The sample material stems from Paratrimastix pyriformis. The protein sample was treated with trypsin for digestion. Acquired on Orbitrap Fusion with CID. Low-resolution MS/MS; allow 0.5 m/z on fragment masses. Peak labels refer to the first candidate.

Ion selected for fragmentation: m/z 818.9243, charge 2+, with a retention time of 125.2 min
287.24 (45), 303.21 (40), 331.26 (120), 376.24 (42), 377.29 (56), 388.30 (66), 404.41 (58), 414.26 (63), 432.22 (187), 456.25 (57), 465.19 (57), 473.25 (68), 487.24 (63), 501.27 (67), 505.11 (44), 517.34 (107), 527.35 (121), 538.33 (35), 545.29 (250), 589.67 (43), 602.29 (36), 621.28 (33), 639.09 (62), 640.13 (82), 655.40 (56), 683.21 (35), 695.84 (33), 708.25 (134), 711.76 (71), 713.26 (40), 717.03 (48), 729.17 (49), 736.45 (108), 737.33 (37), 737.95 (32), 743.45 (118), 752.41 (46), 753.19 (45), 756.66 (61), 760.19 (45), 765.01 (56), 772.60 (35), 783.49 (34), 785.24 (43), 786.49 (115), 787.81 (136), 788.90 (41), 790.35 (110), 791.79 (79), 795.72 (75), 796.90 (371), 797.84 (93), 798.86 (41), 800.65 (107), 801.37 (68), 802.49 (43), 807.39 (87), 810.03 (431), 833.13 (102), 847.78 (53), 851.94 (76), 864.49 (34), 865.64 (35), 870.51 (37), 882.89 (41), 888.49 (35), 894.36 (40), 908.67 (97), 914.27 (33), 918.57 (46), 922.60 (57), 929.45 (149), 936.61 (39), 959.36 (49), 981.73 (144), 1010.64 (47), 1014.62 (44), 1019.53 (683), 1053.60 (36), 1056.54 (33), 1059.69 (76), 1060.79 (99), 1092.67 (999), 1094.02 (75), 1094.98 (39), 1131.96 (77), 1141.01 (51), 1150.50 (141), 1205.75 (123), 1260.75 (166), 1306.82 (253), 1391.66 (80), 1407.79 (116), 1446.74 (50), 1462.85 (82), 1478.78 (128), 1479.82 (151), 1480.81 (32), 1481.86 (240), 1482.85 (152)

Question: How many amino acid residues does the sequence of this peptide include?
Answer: Residue count: 12.

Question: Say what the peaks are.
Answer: 377.29 (y3 +MAR) | 708.25 (y6 +MAE) | 894.36 (y7 +W) | 1092.67 (y9 +PT) | 1205.75 (y10 +L) | 1306.82 (y11 +T) | 331.26 (b1 +(tmt)-T) | 432.22 (b2 +T) | 545.29 (b3 +L) | 743.45 (b5 +PT) | 929.45 (b6 +W) | 1060.79 (b7 +M) | 1260.75 (b9 +AE) | 1391.66 (b10 +M) | 1462.85 (b11 +A) | 414.26 (b2-H2O) | 527.35 (b3-H2O) | 303.21 (a1) | 404.41 (a2) | 517.34 (a3) | 810.03 (p-H2O^2)

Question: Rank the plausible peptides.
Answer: (tmt)-TTLPTWMAEMAR (confident, 99%)

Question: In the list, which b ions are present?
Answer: b1, b2, b3, b5, b6, b7, b9, b10 and b11.

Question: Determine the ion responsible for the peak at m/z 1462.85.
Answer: The ion observed at m/z 1462.85 is b11. It represents the first 11 residues (TTLPTWMAEMA), charge 1+.

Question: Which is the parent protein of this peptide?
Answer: ISWI chromatin-remodeling complex ATPase CHR17 (PAPYR_5612, A0ABQ8UHC0), residues 236 to 247.